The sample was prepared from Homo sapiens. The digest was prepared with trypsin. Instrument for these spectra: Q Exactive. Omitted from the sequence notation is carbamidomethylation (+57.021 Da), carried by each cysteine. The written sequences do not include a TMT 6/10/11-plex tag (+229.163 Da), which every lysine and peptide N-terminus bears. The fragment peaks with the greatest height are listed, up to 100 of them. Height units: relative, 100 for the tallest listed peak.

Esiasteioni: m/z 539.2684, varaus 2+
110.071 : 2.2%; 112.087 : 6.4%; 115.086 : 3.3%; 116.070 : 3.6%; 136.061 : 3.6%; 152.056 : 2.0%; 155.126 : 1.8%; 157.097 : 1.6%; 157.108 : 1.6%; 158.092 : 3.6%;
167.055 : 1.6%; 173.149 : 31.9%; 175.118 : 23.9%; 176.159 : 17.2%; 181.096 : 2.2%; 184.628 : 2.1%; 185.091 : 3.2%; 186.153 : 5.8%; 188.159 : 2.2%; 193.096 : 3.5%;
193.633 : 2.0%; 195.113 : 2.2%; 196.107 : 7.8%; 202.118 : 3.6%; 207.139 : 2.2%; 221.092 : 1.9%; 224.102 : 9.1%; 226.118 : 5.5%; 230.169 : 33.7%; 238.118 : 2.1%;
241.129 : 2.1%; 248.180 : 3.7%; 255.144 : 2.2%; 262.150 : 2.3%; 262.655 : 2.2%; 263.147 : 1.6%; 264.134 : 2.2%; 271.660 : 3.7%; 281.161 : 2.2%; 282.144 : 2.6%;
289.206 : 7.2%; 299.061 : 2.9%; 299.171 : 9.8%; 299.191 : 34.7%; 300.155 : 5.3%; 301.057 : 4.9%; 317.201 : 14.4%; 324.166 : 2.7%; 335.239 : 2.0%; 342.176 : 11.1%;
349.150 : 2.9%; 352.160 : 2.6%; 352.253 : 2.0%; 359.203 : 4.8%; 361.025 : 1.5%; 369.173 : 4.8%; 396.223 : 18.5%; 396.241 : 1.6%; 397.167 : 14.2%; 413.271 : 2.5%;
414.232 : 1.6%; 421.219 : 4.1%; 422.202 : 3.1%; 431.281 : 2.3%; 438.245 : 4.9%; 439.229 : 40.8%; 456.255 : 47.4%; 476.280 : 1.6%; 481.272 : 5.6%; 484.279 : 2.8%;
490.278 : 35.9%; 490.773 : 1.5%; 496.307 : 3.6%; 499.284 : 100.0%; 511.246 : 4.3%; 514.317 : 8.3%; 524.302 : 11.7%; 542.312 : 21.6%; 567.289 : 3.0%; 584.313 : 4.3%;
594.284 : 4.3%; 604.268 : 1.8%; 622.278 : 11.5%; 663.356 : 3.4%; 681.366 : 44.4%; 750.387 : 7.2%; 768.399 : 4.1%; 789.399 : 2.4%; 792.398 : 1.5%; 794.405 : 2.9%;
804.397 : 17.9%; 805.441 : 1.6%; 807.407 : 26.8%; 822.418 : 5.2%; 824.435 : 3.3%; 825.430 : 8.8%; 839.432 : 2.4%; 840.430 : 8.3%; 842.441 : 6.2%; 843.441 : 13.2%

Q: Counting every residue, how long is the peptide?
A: Number of residues: 7.

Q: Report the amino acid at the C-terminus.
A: Residue: arginine (R).

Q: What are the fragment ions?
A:
ion	m/z
y1	175.118
y2	262.150
y3	359.203
y4	456.255
y5	584.313
y6	681.366
b1	397.167
b3	622.278
y1-H2O	157.108
y1-NH3	158.092
y3-NH3	342.176
y4-H2O	438.245
y4-NH3	439.229
y5-NH3	567.289
y6-H2O	663.356
b2-H3PO4	396.241
b3-H3PO4	524.302
b3-H2O	604.268
b6-H3PO4	805.441
a1	369.173
a3	594.284
prec-H3PO4^2	490.278
internal PPS-H2O	264.134
internal PPS	282.144
imm(R-NH3)	112.087
intact tag	230.169

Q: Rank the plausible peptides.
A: S(+79.97)PQPPSR
Est. probability: 0.99
Lower-ranked matches: none found

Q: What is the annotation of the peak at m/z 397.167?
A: m/z 397.167 represents b1, namely the first residue (S), charge 1+.

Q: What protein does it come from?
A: Zinc finger CCCH domain-containing protein 18 (ZC3H18, Q86VM9), residues 487 to 493.

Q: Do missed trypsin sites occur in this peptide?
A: Zero missed sites.

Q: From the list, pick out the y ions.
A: y1, y2, y3, y4, y5 and y6.